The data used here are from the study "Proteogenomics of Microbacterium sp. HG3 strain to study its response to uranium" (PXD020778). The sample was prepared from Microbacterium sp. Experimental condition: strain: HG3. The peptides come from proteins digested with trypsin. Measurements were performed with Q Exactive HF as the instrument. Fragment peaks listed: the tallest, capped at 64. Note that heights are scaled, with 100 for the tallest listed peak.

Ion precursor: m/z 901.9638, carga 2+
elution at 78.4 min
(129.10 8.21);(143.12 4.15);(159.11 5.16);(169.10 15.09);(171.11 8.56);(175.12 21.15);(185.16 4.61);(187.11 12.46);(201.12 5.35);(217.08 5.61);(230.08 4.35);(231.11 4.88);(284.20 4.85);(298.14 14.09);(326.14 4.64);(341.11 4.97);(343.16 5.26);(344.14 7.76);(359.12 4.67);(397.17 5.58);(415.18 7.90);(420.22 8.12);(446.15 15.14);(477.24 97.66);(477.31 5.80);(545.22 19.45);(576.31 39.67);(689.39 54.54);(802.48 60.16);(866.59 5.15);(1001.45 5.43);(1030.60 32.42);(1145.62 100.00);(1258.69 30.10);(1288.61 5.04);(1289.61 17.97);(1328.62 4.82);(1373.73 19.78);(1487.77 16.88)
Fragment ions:
175.12,y1
420.22,y4
477.24,y5
576.31,y6
689.39,y7
802.48,y8
1030.60,y10
1145.62,y11
1258.69,y12
1373.73,y13
1487.77,y14
187.11,b2
545.22,b5
1001.45,b9
169.10,b2-H2O
298.14,b3-H2O
159.11,a2
217.08,int SE
230.08,int ND
341.11,int END-H2O
343.16,int NDI
344.14,int DID
359.12,int END
446.15,int SEND
Best candidate: VSENDIDEVILVGGSTR (very high)
Modifications: none
Elemental formula: C75H127N21O30
Theoretical neutral mass: 1801.9058 Da
Bonds covered: 12 of 16
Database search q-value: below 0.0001
Order not shown by the fragments: V1-S2, E8-V9, G14-T16